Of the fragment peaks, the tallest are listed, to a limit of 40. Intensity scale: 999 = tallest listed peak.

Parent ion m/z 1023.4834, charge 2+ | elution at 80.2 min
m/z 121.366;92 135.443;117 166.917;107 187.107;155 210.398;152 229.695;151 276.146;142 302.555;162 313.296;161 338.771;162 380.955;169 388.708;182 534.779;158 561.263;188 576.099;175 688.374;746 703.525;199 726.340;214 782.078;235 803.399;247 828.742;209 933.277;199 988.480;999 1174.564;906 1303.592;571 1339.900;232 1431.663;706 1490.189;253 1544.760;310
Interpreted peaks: 688.374 [y(6)], 803.399 [y(7)], 988.480 [y(10)], 1174.564 [y(11)], 1303.592 [y(12)], 1431.663 [y(14)], 1544.760 [y(15)]
Best hit: DGSLELGAEWGGADLTNGQR (prob. 90%)
Modified residues: none
Calculated monoisotopic mass: 2044.9450 Da
Precursor mass error: +3.5 ppm
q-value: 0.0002
Protein match: Maltoporin (THSYN_00305, A0A2K8U1V7)
Protein positions: 241-260
Observed mass: 2044.952 Da

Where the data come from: Sample: Candidatus Thiodictyon syntrophicum str. Cad16. Cell pellets lysed in sodium deoxycholate, sonicated, digested with iST kit; nanoLC C18 column, Q Exactive DDA, label-free quantification with MaxQuant. Experimental condition: strain: Cad16T; genome: GCA_002813775.1; material: cells from in situ dialysis bag culture; medium: autotrophic Pfennig's medium II; setting: Lake Cadagno chemocline, in situ. The digest was prepared with trypsin. The spectra come from Q Exactive, and fragmentation was by HCD.